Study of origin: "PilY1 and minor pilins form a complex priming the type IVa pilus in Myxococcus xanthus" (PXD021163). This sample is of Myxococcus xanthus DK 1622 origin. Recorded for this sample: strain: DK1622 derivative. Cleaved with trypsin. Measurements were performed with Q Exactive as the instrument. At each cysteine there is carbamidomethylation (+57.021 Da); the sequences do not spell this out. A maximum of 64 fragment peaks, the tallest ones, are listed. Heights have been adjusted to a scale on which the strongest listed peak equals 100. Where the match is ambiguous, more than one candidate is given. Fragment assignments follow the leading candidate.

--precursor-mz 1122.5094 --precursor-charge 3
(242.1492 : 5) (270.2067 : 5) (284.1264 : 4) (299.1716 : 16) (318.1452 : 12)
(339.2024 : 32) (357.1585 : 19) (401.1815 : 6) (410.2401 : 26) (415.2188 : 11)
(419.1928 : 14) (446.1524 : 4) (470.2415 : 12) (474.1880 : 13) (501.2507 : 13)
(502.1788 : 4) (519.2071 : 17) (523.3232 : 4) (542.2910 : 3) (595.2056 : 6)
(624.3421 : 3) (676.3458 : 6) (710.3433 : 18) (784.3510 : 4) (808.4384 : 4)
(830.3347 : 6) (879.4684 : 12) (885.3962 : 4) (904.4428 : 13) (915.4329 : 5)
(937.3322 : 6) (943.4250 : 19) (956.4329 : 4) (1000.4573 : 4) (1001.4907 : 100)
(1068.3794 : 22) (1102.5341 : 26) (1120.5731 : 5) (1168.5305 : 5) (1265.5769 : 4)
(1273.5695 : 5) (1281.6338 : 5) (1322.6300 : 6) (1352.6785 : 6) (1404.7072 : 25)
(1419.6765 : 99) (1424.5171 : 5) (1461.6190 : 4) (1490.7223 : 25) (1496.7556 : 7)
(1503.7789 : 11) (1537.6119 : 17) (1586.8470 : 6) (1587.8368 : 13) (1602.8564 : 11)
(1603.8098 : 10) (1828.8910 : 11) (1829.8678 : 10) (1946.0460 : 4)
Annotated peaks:
- int(QL), 242.1492
- int(PGY), 318.1452
- int(QLP), 339.2024
- int(PMQ), 357.1585
- int(PQIA), 410.2401
- int(PGYT), 419.1928
- b5-H2O, 446.1524
- int(PMQL), 470.2415
- y10++, 501.2507
- b6, 595.2056
- y7, 676.3458
- y14++, 710.3433
- y9, 904.4428
- b10, 937.3322
- y10, 1001.4907
- b11, 1068.3794
- y11, 1102.5341
- y12, 1265.5769
- y13, 1322.6300
- y14, 1419.6765
- b14, 1424.5171
- y15, 1490.7223
- b15, 1537.6119
- y16, 1603.8098
- y18, 1828.8910
Match: MMSGGMPGMGMPMQLPQIAPGYTPPMGQAAMAK [90%]
Modifications: none
Molecular formula: C143H233N37O40S8
Mass error: -1.1 ppm
Matched intensity: 66%
Protein match: Signal recognition particle protein (ffh, Q1D2W0)
Taxon: Myxococcus xanthus